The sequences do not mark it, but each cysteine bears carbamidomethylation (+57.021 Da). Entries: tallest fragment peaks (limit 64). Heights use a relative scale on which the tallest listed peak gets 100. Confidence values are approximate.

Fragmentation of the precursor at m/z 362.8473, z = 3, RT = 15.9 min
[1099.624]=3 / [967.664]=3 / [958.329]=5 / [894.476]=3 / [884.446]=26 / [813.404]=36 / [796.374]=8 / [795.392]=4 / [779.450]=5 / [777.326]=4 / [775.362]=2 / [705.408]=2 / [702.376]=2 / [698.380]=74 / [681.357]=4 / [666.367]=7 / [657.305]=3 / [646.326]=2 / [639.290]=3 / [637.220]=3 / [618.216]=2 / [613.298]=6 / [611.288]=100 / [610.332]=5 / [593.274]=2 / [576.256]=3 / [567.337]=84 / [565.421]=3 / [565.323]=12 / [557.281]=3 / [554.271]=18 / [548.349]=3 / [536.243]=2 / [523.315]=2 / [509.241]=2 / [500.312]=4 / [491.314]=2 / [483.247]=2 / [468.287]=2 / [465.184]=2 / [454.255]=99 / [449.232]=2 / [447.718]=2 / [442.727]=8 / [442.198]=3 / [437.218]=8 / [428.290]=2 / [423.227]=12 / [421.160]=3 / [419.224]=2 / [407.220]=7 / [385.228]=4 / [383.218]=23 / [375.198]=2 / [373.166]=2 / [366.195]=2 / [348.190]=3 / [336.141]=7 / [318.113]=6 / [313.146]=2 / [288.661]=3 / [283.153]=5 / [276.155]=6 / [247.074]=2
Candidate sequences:
* AMADMLAHAR - confident
Elemental formula: C44H75N15O13S2; Share of listed intensity explained: 56%; Backbone bonds with an ion: 6 of 9; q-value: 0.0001; Neutral mass: 1085.520 Da; Order not fixed by the main ion series: A1-M2, H8-R10
Assignments: 383.218 (y3), 454.255 (y4), 567.337 (y5), 698.380 (y6), 813.404 (y7), 884.446 (y8), 442.727 (y8²⁺), 366.195 (y3-NH3), 681.357 (y6-NH3), 795.392 (y7-H2O), 796.374 (y7-NH3), 247.074 (DM internal), 318.113 (MAD internal)

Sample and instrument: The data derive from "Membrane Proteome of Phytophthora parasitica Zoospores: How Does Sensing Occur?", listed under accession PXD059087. The origin of the sample is Phytophthora nicotianae. Conditions of this sample: material: zoospore flagella membrane fraction; time: zoospore stage; medium: V8 liquid medium, then 2% water agar for 7 days, zoospores released in water; extract: membrane-enriched (Mem-PER), SDS-PAGE gel band in-gel tryptic digest. The proteins had been digested by trypsin. Recorded on timsTOF Pro.